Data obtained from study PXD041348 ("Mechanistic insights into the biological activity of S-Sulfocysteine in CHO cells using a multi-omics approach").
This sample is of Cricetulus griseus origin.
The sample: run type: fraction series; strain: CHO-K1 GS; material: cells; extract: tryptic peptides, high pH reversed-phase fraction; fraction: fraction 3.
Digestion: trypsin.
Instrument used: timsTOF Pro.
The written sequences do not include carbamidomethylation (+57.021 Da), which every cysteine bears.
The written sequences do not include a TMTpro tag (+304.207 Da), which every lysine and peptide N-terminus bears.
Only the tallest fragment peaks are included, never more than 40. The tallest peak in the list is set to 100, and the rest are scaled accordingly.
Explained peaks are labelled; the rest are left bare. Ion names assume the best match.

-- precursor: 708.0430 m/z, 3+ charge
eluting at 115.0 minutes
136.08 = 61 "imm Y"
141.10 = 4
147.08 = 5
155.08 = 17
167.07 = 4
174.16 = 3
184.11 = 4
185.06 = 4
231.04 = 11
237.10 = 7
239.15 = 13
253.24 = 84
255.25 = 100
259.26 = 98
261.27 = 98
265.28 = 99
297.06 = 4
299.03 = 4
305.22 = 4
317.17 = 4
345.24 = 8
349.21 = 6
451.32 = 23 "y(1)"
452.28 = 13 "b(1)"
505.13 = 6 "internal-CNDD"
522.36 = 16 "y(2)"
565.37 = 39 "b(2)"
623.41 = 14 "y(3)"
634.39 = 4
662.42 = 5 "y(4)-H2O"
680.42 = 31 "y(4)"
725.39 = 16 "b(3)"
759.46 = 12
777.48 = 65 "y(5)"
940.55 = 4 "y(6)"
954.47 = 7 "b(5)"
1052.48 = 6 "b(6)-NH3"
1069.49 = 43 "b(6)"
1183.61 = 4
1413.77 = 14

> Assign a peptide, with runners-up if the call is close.
FICNDDIYPGTAK
Estimated confidence: 0.99
Other candidates: none

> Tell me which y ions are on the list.
y1, y2, y3, y4, y5 and y6.

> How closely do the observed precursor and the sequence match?
+0.5 ppm, based on a calculated m/z of 708.0427.